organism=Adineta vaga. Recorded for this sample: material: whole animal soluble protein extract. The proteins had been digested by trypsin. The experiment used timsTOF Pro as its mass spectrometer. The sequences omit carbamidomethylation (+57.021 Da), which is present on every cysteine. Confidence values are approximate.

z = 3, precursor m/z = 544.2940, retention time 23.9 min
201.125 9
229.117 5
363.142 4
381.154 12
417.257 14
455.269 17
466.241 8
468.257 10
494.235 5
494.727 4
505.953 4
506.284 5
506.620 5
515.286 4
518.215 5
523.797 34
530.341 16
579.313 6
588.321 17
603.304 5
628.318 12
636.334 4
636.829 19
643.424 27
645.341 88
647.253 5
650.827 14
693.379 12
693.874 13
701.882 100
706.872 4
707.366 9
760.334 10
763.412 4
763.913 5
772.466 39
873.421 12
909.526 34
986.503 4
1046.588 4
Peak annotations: y3 +NKR at 417.257, y4 +I at 530.341, y5 +L at 643.424, y6 +E at 772.466, y7 +H at 909.526, y7^2 at 455.269, y8 +H at 1046.588, y8^2 at 523.797, y9^2 +E at 588.321, y10^2 +N at 645.341, y11^2 +I at 701.882, y11^3 at 468.257, y12^3 +L at 505.953, b2 +DL at 229.117, b8^2 at 494.727, y8-NH3^2 at 515.286, y9-H2O^2 at 579.313, y10-H2O^2 at 636.334, y10-NH3^2 at 636.829, y11-NH3^2 at 693.379, a2 at 201.125, internal NEH-H2O at 363.142, internal NEH at 381.154, internal INEH at 494.235, y12^3 iso1 at 506.284, y12^3 iso2 at 506.620, y11-NH3^2 iso1 at 693.874
Possible peptides:
1. DLINEHHELINKR | 0.99
Modified residues: none; Monoisotopic mass: 1629.8587 Da; Explained intensity: 84%; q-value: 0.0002; Order taken from the database: N11-R13